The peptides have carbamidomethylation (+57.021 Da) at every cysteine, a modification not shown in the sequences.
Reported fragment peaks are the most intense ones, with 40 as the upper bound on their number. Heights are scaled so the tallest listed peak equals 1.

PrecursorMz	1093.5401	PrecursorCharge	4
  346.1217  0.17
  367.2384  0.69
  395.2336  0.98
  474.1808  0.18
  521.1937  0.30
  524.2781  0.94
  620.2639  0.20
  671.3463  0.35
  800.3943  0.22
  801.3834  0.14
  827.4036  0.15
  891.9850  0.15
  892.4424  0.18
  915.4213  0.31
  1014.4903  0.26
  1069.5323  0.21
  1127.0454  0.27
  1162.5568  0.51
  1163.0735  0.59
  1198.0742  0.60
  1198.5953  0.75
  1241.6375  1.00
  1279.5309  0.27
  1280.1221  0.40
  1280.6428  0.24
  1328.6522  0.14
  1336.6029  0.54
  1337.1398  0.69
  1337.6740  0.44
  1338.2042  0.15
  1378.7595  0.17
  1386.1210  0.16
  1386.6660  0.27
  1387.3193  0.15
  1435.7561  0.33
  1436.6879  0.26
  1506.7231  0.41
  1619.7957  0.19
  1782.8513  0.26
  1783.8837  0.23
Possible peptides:
1) (pyro)-QALVEFEDVLGACNAVNYAADNQIYIAGHPAFVNYSTSQK - 90%
Modified residues: cyclisation to pyroglutamate on the N-terminus
Formula: C195H288N50O63S
Theoretical neutral mass: 4370.0590 Da
Intensity explained: 54%
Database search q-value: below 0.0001
From protein: Heterogeneous nuclear ribonucleoprotein L (HNRNPL, P14866)
Protein positions: 139-178
Residues the ladder does not order: Q1-V4, L10-Y18, N22-I24, A27-H29, P30-V33, N34-K40
Peak identities:
346.12	internal-ACN
367.24	a4
395.23	b4
521.19	internal-EFED
524.28	b5
671.35	b6
800.39	b7
827.40	y7
915.42	b8
1014.49	b9
1069.53	y19^2
1127.05	y20^2
1162.56	y21^2
1198.07	y22^2
1241.64	y11
1506.72	y14
1619.80	y15
1782.85	y16

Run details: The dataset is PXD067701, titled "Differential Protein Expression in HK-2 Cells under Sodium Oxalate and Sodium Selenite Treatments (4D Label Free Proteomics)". Origin (species): Homo sapiens. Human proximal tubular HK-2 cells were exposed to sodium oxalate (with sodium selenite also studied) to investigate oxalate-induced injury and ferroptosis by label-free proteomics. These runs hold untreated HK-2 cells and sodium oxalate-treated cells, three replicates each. Conditions of this sample: strain: HK-2; material: cells. The proteins underwent trypsin digestion. Spectra from Q Exactive, fragmentation method HCD.